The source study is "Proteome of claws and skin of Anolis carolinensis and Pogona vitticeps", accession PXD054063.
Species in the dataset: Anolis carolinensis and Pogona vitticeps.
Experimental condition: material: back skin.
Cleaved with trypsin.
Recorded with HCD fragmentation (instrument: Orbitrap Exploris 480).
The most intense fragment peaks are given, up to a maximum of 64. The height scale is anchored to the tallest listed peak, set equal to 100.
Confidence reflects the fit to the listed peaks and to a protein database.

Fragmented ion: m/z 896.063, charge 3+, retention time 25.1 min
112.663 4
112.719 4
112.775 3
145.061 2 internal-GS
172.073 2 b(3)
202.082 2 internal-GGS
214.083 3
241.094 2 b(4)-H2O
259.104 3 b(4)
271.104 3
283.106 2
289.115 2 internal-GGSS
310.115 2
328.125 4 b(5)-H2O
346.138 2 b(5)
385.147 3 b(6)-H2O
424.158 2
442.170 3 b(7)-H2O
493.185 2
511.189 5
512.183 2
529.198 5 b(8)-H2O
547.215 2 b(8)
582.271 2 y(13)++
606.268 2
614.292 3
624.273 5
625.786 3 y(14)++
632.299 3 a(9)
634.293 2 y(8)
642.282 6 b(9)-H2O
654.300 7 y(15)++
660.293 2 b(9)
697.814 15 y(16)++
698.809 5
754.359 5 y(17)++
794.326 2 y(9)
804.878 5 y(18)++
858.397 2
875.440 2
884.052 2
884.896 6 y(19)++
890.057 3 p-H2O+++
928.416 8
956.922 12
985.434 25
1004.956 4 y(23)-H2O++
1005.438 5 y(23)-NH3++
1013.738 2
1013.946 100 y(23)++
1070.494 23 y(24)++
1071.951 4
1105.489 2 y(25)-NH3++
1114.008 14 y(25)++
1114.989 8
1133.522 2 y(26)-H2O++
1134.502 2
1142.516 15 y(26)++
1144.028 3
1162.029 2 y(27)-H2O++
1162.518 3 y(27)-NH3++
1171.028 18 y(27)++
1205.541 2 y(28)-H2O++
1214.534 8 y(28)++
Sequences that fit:
1. GGGSSGGSISGGGC(cam)TISGSGGRVC(cam)GGGGGSSR (0.98)
Modifications: carbamidomethylation on C14 and carbamidomethylation on C24; Elemental formula: C99H168N40O44S2; Theoretical neutral mass: 2685.1580 Da; Intensity explained: 71%; Precursor neutral mass: 2685.167 Da